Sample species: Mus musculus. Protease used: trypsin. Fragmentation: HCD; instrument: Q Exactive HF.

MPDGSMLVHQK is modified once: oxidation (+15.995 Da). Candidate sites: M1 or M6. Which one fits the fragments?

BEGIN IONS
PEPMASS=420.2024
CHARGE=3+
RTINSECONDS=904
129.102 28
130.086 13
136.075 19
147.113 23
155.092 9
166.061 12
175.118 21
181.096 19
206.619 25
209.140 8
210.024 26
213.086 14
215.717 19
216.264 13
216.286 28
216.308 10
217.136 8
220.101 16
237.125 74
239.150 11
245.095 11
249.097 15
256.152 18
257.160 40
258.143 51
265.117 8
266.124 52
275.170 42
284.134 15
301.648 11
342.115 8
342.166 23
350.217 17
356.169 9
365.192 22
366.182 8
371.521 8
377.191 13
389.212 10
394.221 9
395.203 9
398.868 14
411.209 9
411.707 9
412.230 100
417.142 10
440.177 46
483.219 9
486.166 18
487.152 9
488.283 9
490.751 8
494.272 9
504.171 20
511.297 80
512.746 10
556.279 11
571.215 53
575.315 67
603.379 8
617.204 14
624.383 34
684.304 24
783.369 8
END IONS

The modified residue is M1: M[+15.9949]PDGSMLVHQK. b2+ at 245.095, b5+ at 504.171 and y10++ at 556.279 can be matched with the modification on M1, but not with it on M6.

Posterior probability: 99%
Interpreted peaks:
ion	m/z
y1-H2O+	129.102
y1-NH3+	130.086
y1+	147.113
b2-CH4SO+	181.096
y3++	206.619
b2+	245.095
y4++	256.152
y2-H2O+	257.160
y2-NH3+	258.143
y2+	275.170
b3-H2O+	342.115
int(LVH)	350.217
int(VHQ)	365.192
y3-H2O+	394.221
y3-NH3+	395.203
precursor-CH4SO+++	398.868
y3+	412.230
b4+	417.142
b5-CH4SO+	440.177
b5-H2O+	486.166
y4-NH3+	494.272
b5+	504.171
y4+	511.297
y10++	556.279
b6-CH4SO+	571.215
b6-H2O+	617.204
y5+	624.383
b7-CH4SO+	684.304
b8-CH4SO+	783.369